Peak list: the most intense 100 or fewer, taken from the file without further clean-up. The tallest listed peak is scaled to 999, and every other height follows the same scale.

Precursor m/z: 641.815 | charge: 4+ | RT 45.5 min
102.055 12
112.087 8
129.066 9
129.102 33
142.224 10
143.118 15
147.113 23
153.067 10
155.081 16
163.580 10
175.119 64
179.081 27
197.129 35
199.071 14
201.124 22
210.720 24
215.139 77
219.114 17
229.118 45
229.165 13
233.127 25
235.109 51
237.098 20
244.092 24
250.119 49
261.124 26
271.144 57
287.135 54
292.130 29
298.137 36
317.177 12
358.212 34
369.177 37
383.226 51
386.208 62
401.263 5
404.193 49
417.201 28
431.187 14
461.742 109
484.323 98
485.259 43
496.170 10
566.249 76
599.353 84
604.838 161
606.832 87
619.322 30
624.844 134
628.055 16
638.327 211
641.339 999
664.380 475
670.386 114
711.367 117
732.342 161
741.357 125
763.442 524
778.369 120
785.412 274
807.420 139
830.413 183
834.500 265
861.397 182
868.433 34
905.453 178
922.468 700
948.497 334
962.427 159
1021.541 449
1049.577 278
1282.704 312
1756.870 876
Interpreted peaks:
* 175.119 = y1
* 484.323 = y4
* 599.353 = y5
* 670.386 = y6
* 785.412 = y7
* 922.468 = y8
* 461.742 = y8(2+)
* 1021.541 = y9
* 830.413 = y14(2+)
* 1756.870 = y15
* 905.453 = b8
* 102.055 = a1
* 215.139 = a2
* 112.087 = imm. R-NH3
Best candidate: ELVEEAHPYC(cam)TTIVHDADLVPR
Probability correct: 0.90
Also possible: none
Mods: carbamidomethylation on C10
Share of listed intensity explained: 35%
Bonds covered: 9 of 21
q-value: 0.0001
Protein's organism: Chlamydomonas reinhardtii
Measured neutral mass: 2563.231 Da

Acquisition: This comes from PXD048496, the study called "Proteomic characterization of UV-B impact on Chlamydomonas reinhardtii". The sample was prepared from Chlamydomonas reinhardtii. Proteins were cut into peptides with trypsin. Tandem mass spectra were obtained on Q Exactive HF.